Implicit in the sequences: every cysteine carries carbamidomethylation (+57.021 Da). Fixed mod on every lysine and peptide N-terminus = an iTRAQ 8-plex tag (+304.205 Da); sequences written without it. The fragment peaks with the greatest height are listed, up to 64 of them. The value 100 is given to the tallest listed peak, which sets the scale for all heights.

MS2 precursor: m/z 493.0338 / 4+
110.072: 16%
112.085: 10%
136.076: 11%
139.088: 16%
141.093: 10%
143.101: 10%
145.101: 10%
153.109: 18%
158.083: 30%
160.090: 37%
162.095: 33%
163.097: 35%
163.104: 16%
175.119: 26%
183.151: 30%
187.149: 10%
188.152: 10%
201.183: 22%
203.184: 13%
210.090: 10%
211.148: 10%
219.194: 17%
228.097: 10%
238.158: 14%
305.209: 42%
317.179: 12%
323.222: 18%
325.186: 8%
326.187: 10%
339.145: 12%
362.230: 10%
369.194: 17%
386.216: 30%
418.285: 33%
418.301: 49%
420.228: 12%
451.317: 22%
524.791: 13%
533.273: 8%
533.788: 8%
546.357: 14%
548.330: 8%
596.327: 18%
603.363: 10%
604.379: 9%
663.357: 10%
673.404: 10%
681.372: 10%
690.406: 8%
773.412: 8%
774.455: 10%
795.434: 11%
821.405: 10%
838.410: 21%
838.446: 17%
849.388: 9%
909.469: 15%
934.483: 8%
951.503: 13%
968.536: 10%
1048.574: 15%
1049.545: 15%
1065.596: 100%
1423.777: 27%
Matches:
  IQGSTIPINQARPNR (confident)
Modified residues: only the fixed ones | Calculated monoisotopic mass: 1968.1172 Da | Backbone bonds with an ion: 7 of 14 | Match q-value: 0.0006
Peak assignments:
110.072: 16% (?)
112.085: 10% (?)
136.076: 11% (?)
139.088: 16% (?)
141.093: 10% (?)
143.101: 10% (?)
145.101: 10% (?)
153.109: 18% (?)
158.083: 30% (?)
160.090: 37% (?)
162.095: 33% (?)
163.097: 35% (?)
163.104: 16% (?)
175.119: 26% (y1)
183.151: 30% (?)
187.149: 10% (?)
188.152: 10% (?)
201.183: 22% (?)
203.184: 13% (?)
210.090: 10% (?)
211.148: 10% (?)
219.194: 17% (?)
228.097: 10% (?)
238.158: 14% (?)
305.209: 42% (?)
317.179: 12% (?)
323.222: 18% (?)
325.186: 8% (internal PIN)
326.187: 10% (?)
339.145: 12% (?)
362.230: 10% (?)
369.194: 17% (y3-NH3)
386.216: 30% (y3)
418.285: 33% (?)
418.301: 49% (b1)
420.228: 12% (?)
451.317: 22% (?)
524.791: 13% (y9-NH3++)
533.273: 8% (?)
533.788: 8% (?)
546.357: 14% (b2)
548.330: 8% (?)
596.327: 18% (y5-NH3)
603.363: 10% (?)
604.379: 9% (?)
663.357: 10% (?)
673.404: 10% (?)
681.372: 10% (?)
690.406: 8% (b4)
773.412: 8% (?)
774.455: 10% (?)
795.434: 11% (?)
821.405: 10% (?)
838.410: 21% (?)
838.446: 17% (?)
849.388: 9% (?)
909.469: 15% (?)
934.483: 8% (?)
951.503: 13% (y8-NH3)
968.536: 10% (y8)
1048.574: 15% (y9-NH3)
1049.545: 15% (?)
1065.596: 100% (y9)
1423.777: 27% (y13)

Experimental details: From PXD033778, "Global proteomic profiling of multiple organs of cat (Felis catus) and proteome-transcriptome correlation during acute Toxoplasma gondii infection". Organism: Felis catus. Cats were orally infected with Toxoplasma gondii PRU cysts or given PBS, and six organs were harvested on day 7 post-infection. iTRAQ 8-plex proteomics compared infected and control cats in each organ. The sample: time: 7 days post-infection. Enzyme used for proteolysis: trypsin. The measurements were made on TripleTOF 5600.